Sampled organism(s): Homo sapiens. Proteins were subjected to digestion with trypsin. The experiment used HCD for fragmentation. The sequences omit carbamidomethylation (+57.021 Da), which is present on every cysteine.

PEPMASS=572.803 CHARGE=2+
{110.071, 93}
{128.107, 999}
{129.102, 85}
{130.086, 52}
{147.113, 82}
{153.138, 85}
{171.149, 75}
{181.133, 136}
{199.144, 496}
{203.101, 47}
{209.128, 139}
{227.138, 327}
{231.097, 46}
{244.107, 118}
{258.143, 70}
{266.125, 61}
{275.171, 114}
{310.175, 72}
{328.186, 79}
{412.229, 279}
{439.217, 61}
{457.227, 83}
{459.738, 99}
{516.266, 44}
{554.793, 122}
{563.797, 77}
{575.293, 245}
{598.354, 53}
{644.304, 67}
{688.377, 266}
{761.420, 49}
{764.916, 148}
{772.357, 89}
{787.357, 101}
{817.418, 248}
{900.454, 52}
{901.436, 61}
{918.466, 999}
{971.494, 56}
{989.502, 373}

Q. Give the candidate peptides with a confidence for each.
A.
  (ac)-LATELYHQK, 0.99

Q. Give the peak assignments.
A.
a1: 128.107
y7: 918.466
a2: 199.144
y8: 989.502
b2: 227.138
y3: 412.229
y5: 688.377
y6: 817.418
y4: 575.293
b2-H2O: 209.128
y2: 275.171
y7²⁺: 459.738
H immonium: 110.071
y1-H2O: 129.102
b4: 457.227
y1: 147.113
b3: 328.186
precursor-H2O²⁺: 563.797
b3-H2O: 310.175
y2-NH3: 258.143
y7-NH3: 901.436
b4-H2O: 439.217
int HQ: 266.125
y8-H2O: 971.494
y1-NH3: 130.086
y7-H2O: 900.454
int TE-CO: 203.101
int TE: 231.097

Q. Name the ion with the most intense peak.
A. The signal at m/z 128.107 corresponds to a1, namely the first residue (L), charge 1+, minus CO.

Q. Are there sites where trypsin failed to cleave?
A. No missed cleavages.

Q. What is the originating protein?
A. Glutamine--fructose-6-phosphate aminotransferase [isomerizing] 1 (GFPT1, Q06210), residues 548 to 556.